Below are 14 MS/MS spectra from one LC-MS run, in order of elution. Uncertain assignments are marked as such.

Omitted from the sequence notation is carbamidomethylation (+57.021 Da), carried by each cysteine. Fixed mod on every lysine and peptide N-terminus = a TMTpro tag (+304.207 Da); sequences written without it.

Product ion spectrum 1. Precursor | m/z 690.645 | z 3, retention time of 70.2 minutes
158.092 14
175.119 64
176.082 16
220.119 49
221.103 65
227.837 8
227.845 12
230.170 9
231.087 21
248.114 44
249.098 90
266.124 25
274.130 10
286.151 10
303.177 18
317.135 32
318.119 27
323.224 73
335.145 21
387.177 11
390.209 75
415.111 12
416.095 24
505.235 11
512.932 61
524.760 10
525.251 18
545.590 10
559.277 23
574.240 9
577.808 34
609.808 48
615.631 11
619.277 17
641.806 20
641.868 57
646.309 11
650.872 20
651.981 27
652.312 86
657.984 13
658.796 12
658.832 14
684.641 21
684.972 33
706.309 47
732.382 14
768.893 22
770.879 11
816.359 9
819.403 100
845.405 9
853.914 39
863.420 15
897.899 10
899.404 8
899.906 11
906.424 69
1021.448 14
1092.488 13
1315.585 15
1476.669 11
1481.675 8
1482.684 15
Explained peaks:
- 175.119: y1+
- 303.177: y2+
- 390.209: y3+
- 505.235: y4+
- 619.277: y5+
- 706.309: y6+
- 906.424: y8+
- 1021.448: y9+
- 1092.488: y10+
- 158.092: y1-NH3+
- 286.151: y2-NH3+
- 1315.585: y13-H2O+
- 574.240: b8-NH3++
- 657.984: prec-H3PO4+++
- 684.641: prec-H2O+++
- 684.972: prec-NH3+++
Leading candidate: QHS[+79.9663]PGSADSLSNDSQR [fairly high] or QHSPGS[+79.9663]ADSLSNDSQR [very low]

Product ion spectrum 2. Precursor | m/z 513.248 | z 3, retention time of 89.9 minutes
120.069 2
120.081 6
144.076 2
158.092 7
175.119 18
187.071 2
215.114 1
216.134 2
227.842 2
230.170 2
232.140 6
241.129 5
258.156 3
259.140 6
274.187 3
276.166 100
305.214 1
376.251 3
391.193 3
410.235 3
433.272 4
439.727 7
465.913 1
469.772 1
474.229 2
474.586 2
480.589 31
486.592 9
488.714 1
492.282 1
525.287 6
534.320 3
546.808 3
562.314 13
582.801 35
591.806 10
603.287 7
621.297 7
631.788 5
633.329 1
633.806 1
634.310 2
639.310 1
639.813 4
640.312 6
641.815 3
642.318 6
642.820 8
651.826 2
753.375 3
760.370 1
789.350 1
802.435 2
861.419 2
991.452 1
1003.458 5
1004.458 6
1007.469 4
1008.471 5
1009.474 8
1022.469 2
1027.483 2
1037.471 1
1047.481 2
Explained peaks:
- 175.119: y1+
- 276.166: y2+
- 391.193: y3+
- 488.714: y7++
- 376.251: b1+
- 433.272: b2+
- 562.314: b3+
- 410.235: b5++
- 631.788: b8++
- 158.092: y1-NH3+
- 258.156: y2-H2O+
- 259.140: y2-NH3+
- 474.229: y4-H3PO4+
- 621.297: y5-H3PO4+
- 439.727: y7-H3PO4++
- 802.435: b5-NH3+
- 525.287: b7-H3PO4++
- 582.801: b8-H3PO4++
- 633.329: b9-H3PO4++
- 534.320: a3+
- 480.589: prec-H3PO4+++
- 187.071: int(GE)
- 120.081: immonium F
- 305.214: tag ion
Leading candidate: AGETRFT[+79.9663]DTR [fairly high]

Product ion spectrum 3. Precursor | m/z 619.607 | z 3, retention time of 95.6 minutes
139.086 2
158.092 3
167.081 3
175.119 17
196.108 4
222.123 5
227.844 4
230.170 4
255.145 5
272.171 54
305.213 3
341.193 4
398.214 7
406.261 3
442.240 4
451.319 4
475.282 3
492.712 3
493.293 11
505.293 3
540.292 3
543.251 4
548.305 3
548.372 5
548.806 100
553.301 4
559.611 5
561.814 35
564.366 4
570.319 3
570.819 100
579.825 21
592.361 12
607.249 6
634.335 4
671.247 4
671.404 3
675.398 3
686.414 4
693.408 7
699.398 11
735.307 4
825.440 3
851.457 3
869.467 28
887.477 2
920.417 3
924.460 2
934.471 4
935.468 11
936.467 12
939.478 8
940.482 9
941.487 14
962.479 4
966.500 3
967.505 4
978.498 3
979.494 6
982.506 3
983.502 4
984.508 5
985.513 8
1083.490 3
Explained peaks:
- 175.119: y1+
- 671.247: y5+
- 406.261: b1+
- 493.293: b2+
- 592.361: b3+
- 693.408: b4+
- 158.092: y1-NH3+
- 607.249: y5-CH4SO+
- 735.307: y6-CH4SO+
- 475.282: b2-H2O+
- 675.398: b4-H2O+
- 564.366: a3+
- 305.213: tag ion
Leading candidate: TSVTTS[+79.9663]PQSDM[+15.9949]M[+15.9949]R [medium] or TSVTT[+79.9663]SPQSDM[+15.9949]M[+15.9949]R [very low]

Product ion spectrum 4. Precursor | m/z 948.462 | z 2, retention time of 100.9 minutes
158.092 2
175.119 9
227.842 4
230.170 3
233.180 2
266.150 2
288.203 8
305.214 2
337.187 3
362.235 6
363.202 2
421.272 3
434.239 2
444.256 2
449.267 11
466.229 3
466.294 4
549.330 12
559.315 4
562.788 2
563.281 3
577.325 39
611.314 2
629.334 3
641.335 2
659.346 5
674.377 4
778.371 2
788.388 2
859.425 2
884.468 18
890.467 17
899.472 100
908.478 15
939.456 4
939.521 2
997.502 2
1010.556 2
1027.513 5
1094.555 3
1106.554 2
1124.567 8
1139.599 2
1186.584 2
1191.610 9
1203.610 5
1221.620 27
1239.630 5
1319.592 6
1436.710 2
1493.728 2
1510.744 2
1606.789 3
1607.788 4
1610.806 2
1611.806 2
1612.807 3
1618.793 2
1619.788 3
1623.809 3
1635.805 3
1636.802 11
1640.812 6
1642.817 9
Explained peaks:
- 175.119: y1+
- 288.203: y2+
- 1319.592: y12+
- 362.235: b1+
- 449.267: b2+
- 577.325: b3+
- 674.377: b4+
- 939.521: b7+
- 1010.556: b8+
- 1139.599: b9+
- 158.092: y1-NH3+
- 444.256: y4-H3PO4+
- 659.346: y6-H3PO4+
- 788.388: y7-H3PO4+
- 859.425: y8-H3PO4+
- 1027.513: y10-H3PO4+
- 1124.567: y11-H3PO4+
- 562.788: y11-H3PO4++
- 1221.620: y12-H3PO4+
- 611.314: y12-H3PO4++
- 1436.710: y14-H3PO4+
- 559.315: b3-H2O+
- 1510.744: b13-H3PO4+
- 421.272: a2+
- 549.330: a3+
- 899.472: prec-H3PO4++
- 939.456: prec-H2O++
- 266.150: int(PPA)
- 337.187: int(PPAA)
- 363.202: int(PPPA)
- 434.239: int(PPPAA)
- 466.229: int(PPAAE)
- 563.281: int(PPPAAE)
- 305.214: tag ion
Leading candidate: GSQPPPAAESQSS[+79.9663]LR [low] or GSQPPPAAESQS[+79.9663]SLR [very low] or GSQPPPAAES[+79.9663]QSSLR [very low]

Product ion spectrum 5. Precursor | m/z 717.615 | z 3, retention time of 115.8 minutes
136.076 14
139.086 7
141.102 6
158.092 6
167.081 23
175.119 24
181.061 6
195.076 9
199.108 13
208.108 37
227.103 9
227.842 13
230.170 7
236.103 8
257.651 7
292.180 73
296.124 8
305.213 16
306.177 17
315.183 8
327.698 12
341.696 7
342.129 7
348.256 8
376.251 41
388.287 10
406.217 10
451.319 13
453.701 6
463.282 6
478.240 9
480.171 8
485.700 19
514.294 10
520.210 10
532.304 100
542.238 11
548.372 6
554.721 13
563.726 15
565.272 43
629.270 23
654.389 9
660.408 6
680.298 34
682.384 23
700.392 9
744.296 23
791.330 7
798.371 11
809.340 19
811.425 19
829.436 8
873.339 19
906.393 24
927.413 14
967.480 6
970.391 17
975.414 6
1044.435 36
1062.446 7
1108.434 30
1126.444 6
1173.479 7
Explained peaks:
- 175.119: y1+
- 542.238: y4+
- 629.270: y5+
- 744.296: y6+
- 873.339: y7+
- 970.391: y8+
- 485.700: y8++
- 376.251: b1+
- 463.282: b2+
- 798.371: b5+
- 927.413: b6+
- 158.092: y1-NH3+
- 478.240: y4-CH4SO+
- 565.272: y5-CH4SO+
- 680.298: y6-CH4SO+
- 809.340: y7-CH4SO+
- 906.393: y8-CH4SO+
- 453.701: y8-CH4SO++
- 520.210: y9-H3PO4++
- 1126.444: y10-H3PO4+
- 563.726: y10-H3PO4++
- 532.304: b3-H3PO4+
- 700.392: b5-H3PO4+
- 829.436: b6-H3PO4+
- 348.256: a1+
- 342.129: int(PED)
- 136.076: immonium Y
- 305.213: tag ion
Leading candidate: ASS[+79.9663]PAESS[+79.9663]PEDSGYM[+15.9949]R [fairly high]

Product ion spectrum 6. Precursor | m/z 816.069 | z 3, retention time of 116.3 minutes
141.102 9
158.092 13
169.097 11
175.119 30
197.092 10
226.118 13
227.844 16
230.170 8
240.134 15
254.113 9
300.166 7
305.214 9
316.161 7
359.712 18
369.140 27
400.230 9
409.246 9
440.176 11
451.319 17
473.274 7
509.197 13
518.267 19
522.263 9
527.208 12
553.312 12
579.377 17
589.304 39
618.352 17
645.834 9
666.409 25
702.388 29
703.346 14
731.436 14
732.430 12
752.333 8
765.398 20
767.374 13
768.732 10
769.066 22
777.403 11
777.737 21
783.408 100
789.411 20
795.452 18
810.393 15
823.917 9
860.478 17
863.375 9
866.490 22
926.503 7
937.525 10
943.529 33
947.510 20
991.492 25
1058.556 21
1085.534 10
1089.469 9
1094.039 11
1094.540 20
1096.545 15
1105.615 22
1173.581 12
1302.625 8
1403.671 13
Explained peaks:
- 175.119: y1+
- 518.267: y5+
- 589.304: y6+
- 702.388: y7+
- 943.529: y9+
- 1058.556: y10+
- 1173.581: y11+
- 1302.625: y12+
- 1403.671: y13+
- 522.263: b6++
- 752.333: b10++
- 158.092: y1-NH3+
- 316.161: y3-NH3+
- 926.503: y9-NH3+
- 359.712: b4-H3PO4++
- 409.246: b5-H3PO4++
- 473.274: b6-H3PO4++
- 645.834: b9-H3PO4++
- 703.346: b10-H3PO4++
- 767.374: b11-H3PO4++
- 823.917: b12-H3PO4++
- 783.408: prec-H3PO4+++
- 810.393: prec-NH3+++
- 305.214: tag ion
Leading candidate: SRTS[+79.9663]VQTEDDQLIAGQSAR [low] or S[+79.9663]RTSVQTEDDQLIAGQSAR [low] or SRT[+79.9663]SVQTEDDQLIAGQSAR [very low]

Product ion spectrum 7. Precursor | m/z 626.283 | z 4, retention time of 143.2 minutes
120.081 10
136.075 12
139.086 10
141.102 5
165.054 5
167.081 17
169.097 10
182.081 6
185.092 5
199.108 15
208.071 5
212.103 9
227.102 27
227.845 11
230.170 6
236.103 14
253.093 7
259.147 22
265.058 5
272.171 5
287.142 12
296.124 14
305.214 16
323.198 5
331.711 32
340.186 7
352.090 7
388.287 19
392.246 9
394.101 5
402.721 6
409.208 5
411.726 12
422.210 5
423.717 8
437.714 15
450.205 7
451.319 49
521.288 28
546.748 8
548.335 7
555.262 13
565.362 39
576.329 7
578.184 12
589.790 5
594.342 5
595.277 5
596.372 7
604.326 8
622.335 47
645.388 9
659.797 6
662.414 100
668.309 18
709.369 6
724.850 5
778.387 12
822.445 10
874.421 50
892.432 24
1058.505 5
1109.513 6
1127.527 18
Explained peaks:
- 451.319: y1+
- 565.362: y2+
- 662.414: y3+
- 331.711: y3++
- 822.445: y4+
- 411.726: y4++
- 392.246: b1+
- 521.288: b2+
- 622.335: b3+
- 709.369: b4+
- 548.335: y2-NH3+
- 645.388: y3-NH3+
- 323.198: y3-NH3++
- 604.326: b3-H2O+
- 778.387: b5-H3PO4+
- 892.432: b6-H3PO4+
- 594.342: a3+
- 167.081: int(PS-H2O)
- 185.092: int(PS)
- 199.108: int(PE-CO)
- 212.103: int(NP)
- 227.102: int(PE)
- 265.058: int(S[+79.9663]P)
- 340.186: int(PEI)
- 352.090: int(PSS[+79.9663])
- 394.101: int(S[+79.9663]PE)
- 578.184: int(PSS[+79.9663]PE)
- 305.214: tag ion
Leading candidate: SETSS[+79.9663]NPSS[+79.9663]PEICPNK [low] or SETSS[+79.9663]NPS[+79.9663]SPEICPNK [very low] or SETSSNPS[+79.9663]S[+79.9663]PEICPNK [very low]

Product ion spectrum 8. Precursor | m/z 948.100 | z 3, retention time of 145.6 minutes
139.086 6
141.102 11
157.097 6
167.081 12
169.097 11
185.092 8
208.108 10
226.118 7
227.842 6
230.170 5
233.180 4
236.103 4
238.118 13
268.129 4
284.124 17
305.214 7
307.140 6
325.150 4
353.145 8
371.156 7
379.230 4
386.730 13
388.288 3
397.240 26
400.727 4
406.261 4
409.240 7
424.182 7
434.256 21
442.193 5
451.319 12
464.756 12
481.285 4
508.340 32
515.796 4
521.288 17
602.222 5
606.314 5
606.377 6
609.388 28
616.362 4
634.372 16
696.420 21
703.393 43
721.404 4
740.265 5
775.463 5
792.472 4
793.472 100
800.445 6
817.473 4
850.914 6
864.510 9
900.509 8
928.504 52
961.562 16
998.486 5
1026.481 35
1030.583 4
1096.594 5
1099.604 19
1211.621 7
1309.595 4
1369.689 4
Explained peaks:
- 451.319: y1+
- 508.340: y2+
- 609.388: y3+
- 696.420: y4+
- 793.472: y5+
- 397.240: y5++
- 864.510: y6+
- 961.562: y7+
- 481.285: y7++
- 434.256: b1+
- 521.288: b2+
- 634.372: b3+
- 1026.481: b6+
- 1309.595: b9+
- 775.463: y5-H2O+
- 1030.583: y8-H3PO4+
- 515.796: y8-H3PO4++
- 616.362: b3-H2O+
- 703.393: b4-H3PO4+
- 800.445: b5-H3PO4+
- 928.504: b6-H3PO4+
- 1096.594: b8-H3PO4+
- 1211.621: b9-H3PO4+
- 1369.689: b11-H3PO4+
- 406.261: a1+
- 606.377: a3+
- 998.486: a6+
- 141.102: int(PA-CO)
- 157.097: int(PS-CO)
- 167.081: int(PS-H2O)
- 169.097: int(PA)
- 185.092: int(PS)
- 226.118: int(PQ)
- 284.124: int(PAD)
- 371.156: int(PADS)
- 442.193: int(PADSA)
- 602.222: int(PADSAC)
- 305.214: tag ion
Leading candidate: ESIS[+79.9663]PQPADSACSS[+79.9663]PAPSTGK [fairly high]

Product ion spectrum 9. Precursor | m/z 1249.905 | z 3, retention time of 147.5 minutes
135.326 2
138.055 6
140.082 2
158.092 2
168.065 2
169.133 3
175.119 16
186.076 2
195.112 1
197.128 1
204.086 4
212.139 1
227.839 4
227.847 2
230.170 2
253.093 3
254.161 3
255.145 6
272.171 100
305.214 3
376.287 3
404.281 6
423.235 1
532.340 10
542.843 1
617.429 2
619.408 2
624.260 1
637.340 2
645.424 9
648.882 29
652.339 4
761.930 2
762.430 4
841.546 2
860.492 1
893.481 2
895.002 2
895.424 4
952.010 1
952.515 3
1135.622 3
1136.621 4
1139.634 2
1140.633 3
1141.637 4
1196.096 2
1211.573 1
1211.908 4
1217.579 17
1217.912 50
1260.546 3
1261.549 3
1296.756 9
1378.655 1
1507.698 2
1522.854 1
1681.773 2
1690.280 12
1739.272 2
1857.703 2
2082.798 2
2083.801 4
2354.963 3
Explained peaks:
- 175.119: y1+
- 272.171: y2+
- 637.340: y5+
- 895.424: y7+
- 1260.546: y10+
- 404.281: b1+
- 532.340: b2+
- 645.424: b3+
- 841.546: b5+
- 542.843: b7++
- 1296.756: b9+
- 648.882: b9++
- 1522.854: b11+
- 761.930: b11++
- 158.092: y1-NH3+
- 254.161: y2-H2O+
- 255.145: y2-NH3+
- 952.010: b15-H3PO4++
- 376.287: a1+
- 617.429: a3+
- 169.133: int(PV-CO)
- 197.128: int(PV)
- 253.093: int(HD)
- 652.339: int(PVSRPD)
- 305.214: tag ion
- 762.430: b11++ isotope
- 952.515: b15-H3PO4++ isotope
- 1261.549: y10+ isotope
Leading candidate: VQIPVSRPDPEPVS[+79.9663]DNEEDSYDEEIHDPR [fairly high]

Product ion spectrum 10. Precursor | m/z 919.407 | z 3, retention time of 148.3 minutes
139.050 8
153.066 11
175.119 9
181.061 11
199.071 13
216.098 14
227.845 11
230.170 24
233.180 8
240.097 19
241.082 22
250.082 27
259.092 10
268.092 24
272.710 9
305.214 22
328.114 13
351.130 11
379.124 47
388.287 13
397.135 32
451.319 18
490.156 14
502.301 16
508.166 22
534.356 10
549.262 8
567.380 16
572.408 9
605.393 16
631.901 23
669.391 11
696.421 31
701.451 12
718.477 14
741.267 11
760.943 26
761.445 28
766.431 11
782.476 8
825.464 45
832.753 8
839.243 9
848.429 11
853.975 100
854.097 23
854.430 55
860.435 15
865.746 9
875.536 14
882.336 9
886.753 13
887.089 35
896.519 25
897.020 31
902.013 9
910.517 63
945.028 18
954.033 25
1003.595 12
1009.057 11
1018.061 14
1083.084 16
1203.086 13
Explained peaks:
- 451.319: y1+
- 669.391: y3+
- 782.476: y4+
- 549.262: b6++
- 534.356: y2-CH4SO+
- 605.393: y3-CH4SO+
- 718.477: y4-CH4SO+
- 882.336: b12-H3PO4++
- 886.753: prec-H3PO4+++
- 305.214: tag ion
- 887.089: prec-H3PO4+++ isotope
Leading candidate: NDREYDS[+79.9663]GDT[+79.9663]DEIIAM[+15.9949]K [medium] or NDREY[+79.9663]DS[+79.9663]GDTDEIIAM[+15.9949]K [very low] or NDREY[+79.9663]DSGDT[+79.9663]DEIIAM[+15.9949]K [very low]

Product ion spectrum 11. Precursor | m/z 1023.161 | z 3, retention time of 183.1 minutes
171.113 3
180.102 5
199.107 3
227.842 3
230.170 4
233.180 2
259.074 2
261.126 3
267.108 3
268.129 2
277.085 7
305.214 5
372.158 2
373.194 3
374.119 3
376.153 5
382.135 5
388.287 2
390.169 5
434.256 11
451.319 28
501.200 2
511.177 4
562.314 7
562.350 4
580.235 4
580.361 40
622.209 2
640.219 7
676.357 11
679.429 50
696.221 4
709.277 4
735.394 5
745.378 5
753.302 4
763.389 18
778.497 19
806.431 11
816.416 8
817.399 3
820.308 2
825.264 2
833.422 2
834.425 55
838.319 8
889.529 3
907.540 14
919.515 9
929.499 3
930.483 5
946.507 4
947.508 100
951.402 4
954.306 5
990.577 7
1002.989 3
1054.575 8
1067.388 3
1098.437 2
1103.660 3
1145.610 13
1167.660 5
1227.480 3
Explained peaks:
- 451.319: y1+
- 580.361: y2+
- 679.429: y3+
- 778.497: y4+
- 907.540: y5+
- 1054.575: y6+
- 1167.660: y7+
- 434.256: b1+
- 562.314: b2+
- 676.357: b3+
- 763.389: b4+
- 834.425: b5+
- 947.508: b6+
- 1145.610: b8+
- 562.350: y2-H2O+
- 889.529: y5-H2O+
- 990.577: y6-CH4SO+
- 1103.660: y7-CH4SO+
- 745.378: b4-H2O+
- 816.416: b5-H2O+
- 817.399: b5-NH3+
- 929.499: b6-H2O+
- 930.483: b6-NH3+
- 735.394: a4+
- 806.431: a5+
- 919.515: a6+
- 171.113: int(PT-CO)
- 199.107: int(PT)
- 259.074: int(M[+15.9949]E-H2O)
- 261.126: int(LM[+15.9949])
- 277.085: int(M[+15.9949]E)
- 372.158: int(ELM[+15.9949]-H2O)
- 374.119: int(DEE)
- 376.153: int(M[+15.9949]EV)
- 390.169: int(ELM[+15.9949])
- 696.221: int(PTSS[+79.9663]QD)
- 305.214: tag ion
Leading candidate: EQNSALPTSS[+79.9663]QDEELM[+15.9949]EVVEK [low] or EQNSALPTS[+79.9663]SQDEELM[+15.9949]EVVEK [very low]

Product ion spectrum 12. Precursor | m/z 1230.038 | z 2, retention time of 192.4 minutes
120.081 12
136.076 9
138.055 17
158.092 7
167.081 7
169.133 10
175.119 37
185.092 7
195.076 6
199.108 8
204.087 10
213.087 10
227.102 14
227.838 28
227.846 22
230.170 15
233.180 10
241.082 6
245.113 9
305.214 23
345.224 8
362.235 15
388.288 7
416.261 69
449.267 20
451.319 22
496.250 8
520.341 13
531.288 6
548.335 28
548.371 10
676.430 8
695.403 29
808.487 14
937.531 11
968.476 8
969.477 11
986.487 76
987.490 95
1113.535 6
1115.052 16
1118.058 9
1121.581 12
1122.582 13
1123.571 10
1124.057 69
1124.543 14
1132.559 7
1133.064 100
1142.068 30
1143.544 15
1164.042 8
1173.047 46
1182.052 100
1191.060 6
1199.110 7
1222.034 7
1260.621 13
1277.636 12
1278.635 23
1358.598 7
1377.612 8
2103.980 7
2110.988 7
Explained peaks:
- 175.119: y1+
- 345.224: y3+
- 416.261: y4+
- 531.288: y5+
- 986.487: y10+
- 362.235: b1+
- 449.267: b2+
- 548.335: b3+
- 695.403: b4+
- 808.487: b5+
- 937.531: b6+
- 158.092: y1-NH3+
- 968.476: y10-H2O+
- 1121.581: b8-H3PO4+
- 520.341: a3+
- 120.081: immonium F
- 305.214: tag ion
- 987.490: y10+ isotope
- 1122.582: b8-H3PO4+ isotope
Leading candidate: GSVFLES[+79.9663]DSS[+79.9663]PPSSSDAGLR [medium] or GSVFLESDS[+79.9663]S[+79.9663]PPSSSDAGLR [very low] or GSVFLES[+79.9663]DS[+79.9663]SPPSSSDAGLR [very low]

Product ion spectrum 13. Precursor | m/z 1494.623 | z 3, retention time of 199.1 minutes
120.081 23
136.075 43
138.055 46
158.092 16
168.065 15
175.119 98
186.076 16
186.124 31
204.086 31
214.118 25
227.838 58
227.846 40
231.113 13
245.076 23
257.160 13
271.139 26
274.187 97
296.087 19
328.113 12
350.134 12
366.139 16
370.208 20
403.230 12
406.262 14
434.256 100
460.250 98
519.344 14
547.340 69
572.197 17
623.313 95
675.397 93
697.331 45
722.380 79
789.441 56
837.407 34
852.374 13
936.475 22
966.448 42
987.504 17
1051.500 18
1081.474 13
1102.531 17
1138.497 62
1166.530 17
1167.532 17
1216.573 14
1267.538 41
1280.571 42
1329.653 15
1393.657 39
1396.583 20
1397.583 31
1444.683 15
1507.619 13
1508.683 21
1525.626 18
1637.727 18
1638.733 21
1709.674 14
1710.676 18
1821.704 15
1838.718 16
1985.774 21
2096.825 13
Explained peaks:
- 175.119: y1+
- 274.187: y2+
- 403.230: y3+
- 460.250: y4+
- 623.313: y5+
- 722.380: y6+
- 837.407: y7+
- 966.448: y8+
- 1081.474: y9+
- 1138.497: y10+
- 1267.538: y11+
- 1396.583: y12+
- 1525.626: y13+
- 434.256: b1+
- 547.340: b2+
- 675.397: b3+
- 789.441: b4+
- 936.475: b5+
- 1051.500: b6+
- 1166.530: b7+
- 1280.571: b8+
- 1393.657: b9+
- 1508.683: b10+
- 1637.727: b11+
- 158.092: y1-NH3+
- 257.160: y2-NH3+
- 1507.619: y13-H2O+
- 1709.674: y15-H3PO4+
- 1838.718: y16-H3PO4+
- 1985.774: y17-H3PO4+
- 987.504: b6-CH4SO+
- 1102.531: b7-CH4SO+
- 1216.573: b8-CH4SO+
- 1329.653: b9-CH4SO+
- 1444.683: b10-CH4SO+
- 406.262: a1+
- 519.344: a2+
- 186.124: int(VN-CO)
- 214.118: int(VN)
- 245.076: int(DE)
- 271.139: int(GVN)
- 350.134: int(YGE)
- 370.208: int(GVNV)
- 120.081: immonium F
- 136.075: immonium Y
- 1167.532: b7+ isotope
- 1397.583: y12+ isotope
- 1638.733: b11+ isotope
- 1710.676: y15-H3PO4+ isotope
Leading candidate: EIQNM[+15.9949]DDNIDETYGVNVQFES[+79.9663]DEEEGDEDVYGEVR [fairly high]

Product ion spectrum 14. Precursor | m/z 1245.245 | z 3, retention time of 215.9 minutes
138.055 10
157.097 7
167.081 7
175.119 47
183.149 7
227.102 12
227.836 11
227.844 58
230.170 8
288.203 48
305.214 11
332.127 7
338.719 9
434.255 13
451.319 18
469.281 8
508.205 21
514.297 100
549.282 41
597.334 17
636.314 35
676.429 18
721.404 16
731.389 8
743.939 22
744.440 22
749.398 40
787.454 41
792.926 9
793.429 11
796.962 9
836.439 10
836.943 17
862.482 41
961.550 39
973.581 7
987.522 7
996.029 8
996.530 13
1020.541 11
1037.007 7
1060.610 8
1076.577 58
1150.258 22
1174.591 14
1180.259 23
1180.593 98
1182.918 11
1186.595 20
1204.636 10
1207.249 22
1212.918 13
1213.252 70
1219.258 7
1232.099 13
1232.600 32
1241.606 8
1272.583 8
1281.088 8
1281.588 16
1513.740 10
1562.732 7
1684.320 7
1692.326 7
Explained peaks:
- 175.119: y1+
- 288.203: y2+
- 514.297: y4+
- 792.926: y13++
- 836.439: y14++
- 434.255: b1+
- 549.282: b2+
- 636.314: b3+
- 749.398: b4+
- 862.482: b5+
- 961.550: b6+
- 597.334: y5-H3PO4+
- 469.281: y8-H3PO4++
- 743.939: y13-H3PO4++
- 787.454: y14-H3PO4++
- 996.029: y18-H3PO4++
- 1281.088: y23-H3PO4++
- 731.389: b4-H2O+
- 721.404: a4+
- 305.214: tag ion
- 744.440: y13-H3PO4++ isotope
- 793.429: y13++ isotope
- 836.943: y14++ isotope
- 996.530: y18-H3PO4++ isotope
- 1281.588: y23-H3PO4++ isotope
Leading candidate: EDSILVNGACS[+79.9663]DQSSDSPPILEAIRT[+79.9663]PEIR [medium] or EDSILVNGACSDQSS[+79.9663]DSPPILEAIRT[+79.9663]PEIR [very low] or EDSILVNGACSDQS[+79.9663]SDSPPILEAIRT[+79.9663]PEIR [very low]

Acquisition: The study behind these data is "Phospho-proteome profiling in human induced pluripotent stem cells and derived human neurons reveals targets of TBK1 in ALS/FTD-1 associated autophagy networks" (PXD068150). The biological source of the sample is Homo sapiens. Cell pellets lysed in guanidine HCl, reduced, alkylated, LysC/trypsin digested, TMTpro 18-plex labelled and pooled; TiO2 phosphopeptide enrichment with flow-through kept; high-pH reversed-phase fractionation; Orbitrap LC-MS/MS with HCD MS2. Experimental condition: method: TMTpro 18-plex, Orbitrap HCD MS2. Digestion was done with trypsin. MS/MS fragmentation: HCD.